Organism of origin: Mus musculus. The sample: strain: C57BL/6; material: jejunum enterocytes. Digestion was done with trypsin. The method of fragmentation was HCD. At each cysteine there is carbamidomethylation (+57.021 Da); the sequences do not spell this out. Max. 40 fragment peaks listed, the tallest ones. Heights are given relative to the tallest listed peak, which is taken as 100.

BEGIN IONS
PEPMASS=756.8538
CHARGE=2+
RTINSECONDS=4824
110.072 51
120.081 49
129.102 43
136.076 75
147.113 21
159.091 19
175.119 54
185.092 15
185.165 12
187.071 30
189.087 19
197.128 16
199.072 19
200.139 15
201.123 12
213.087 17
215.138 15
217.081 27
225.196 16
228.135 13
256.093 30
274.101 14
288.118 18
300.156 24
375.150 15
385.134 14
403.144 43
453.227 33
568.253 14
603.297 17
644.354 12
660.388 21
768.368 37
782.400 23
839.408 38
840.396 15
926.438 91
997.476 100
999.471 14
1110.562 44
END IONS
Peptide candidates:
#1 DTGELASASLDFMR, probability 0.99
Mods: none
Matched intensity: 63%
Backbone bonds with an ion: 10 of 13
Taxon: Mus musculus
Precursor neutral mass: 1511.693 Da
Residues the ladder does not order: D1-T2, S9-L10, F12-M13
Fragment ions: 175.119 (y1); 453.227 (y3); 568.253 (y4); 768.368 (y6); 839.408 (y7); 926.438 (y8); 997.476 (y9); 1110.562 (y10); 217.081 (b2); 274.101 (b3); 403.144 (b4); 199.072 (b2-H2O); 256.093 (b3-H2O); 385.134 (b4-H2O); 189.087 (a2); 375.150 (a4); 187.071 (int(GE)); 201.123 (int(SL)); 288.118 (int(TGE)); 300.156 (int(GEL)); 120.081 (imm F)